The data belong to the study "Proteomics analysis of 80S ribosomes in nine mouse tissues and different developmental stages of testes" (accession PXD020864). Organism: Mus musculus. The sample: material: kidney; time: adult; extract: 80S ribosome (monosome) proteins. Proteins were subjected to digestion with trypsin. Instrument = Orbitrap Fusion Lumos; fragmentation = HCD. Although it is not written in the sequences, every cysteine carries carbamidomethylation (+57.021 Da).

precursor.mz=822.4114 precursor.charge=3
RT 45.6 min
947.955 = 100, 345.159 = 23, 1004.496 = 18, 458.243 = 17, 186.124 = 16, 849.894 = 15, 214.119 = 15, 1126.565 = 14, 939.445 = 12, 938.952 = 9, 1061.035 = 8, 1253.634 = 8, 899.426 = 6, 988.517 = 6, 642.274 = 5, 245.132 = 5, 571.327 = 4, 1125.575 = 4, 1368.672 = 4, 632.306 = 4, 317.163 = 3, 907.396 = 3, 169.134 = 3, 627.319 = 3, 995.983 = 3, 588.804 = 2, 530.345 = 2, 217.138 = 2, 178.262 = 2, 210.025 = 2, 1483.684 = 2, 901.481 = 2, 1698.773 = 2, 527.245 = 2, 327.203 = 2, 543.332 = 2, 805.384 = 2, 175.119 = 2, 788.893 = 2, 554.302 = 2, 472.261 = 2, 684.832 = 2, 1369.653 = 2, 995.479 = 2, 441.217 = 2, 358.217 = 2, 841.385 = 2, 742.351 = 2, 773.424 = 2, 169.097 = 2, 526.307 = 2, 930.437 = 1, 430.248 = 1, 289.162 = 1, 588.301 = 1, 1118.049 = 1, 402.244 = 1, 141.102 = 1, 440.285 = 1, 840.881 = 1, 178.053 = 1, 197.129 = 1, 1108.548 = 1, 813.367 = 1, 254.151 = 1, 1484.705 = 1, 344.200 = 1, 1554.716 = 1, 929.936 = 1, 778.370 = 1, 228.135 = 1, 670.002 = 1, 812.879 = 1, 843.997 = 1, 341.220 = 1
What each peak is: 175.119 y1 +R; 289.162 y2 +N; 402.244 y3 +L; 530.345 y4 +K; 773.424 y6 +NE; 901.481 y7 +Q; 988.517 y8 +S; 1125.575 y9 +H; 1253.634 y11 +GA; 627.319 y11^2; 1368.672 y12 +D; 684.832 y12^2; 1483.684 y13 +D; 742.351 y13^2; 1554.716 y14 +A; 1698.773 y16 +GS; 849.894 y16^2; 899.426 y17^2 +V; 947.955 y18^2 +P; 1004.496 y19^2 +L; 1061.035 y20^2 +L; 1126.565 y21^2 +M; 214.119 b2 +NV; 345.159 b3 +M; 458.243 b4 +L; 571.327 b5 +L; 1108.548 y9-NH3; 812.879 y15-NH3^2; 840.881 y16-H2O^2; 841.385 y16-NH3^2; 938.952 y18-H2O^2; 939.445 y18-NH3^2; 995.479 y19-H2O^2; 995.983 y19-NH3^2; 1118.049 y21-NH3^2; 441.217 b4-NH3; 554.302 b5-NH3; 186.124 a2; 317.163 a3; 430.248 a4; 543.332 a5; 169.134 internal PV-CO; 197.129 internal PV; 217.138 internal ML-CO; 228.135 internal LN; 245.132 internal ML; 254.151 internal PVG; 344.200 internal VML; 358.217 internal MLL; 527.245 internal PVGSAD
Hits:
- NVMLLPVGSADDGAHSQNEKLNR, confident, 99%
Chemical formula: C102H169N33O36S | Share of listed intensity explained: 88% | Cleavages seen: 18 of 22 | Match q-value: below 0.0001 | Protein: Cytosolic non-specific dipeptidase (Cndp2, Q9D1A2) | Position in protein: 431-453 | Species: Mus musculus | Order taken from the database: N1-V2, G8-S9, G13-A14, N18-E19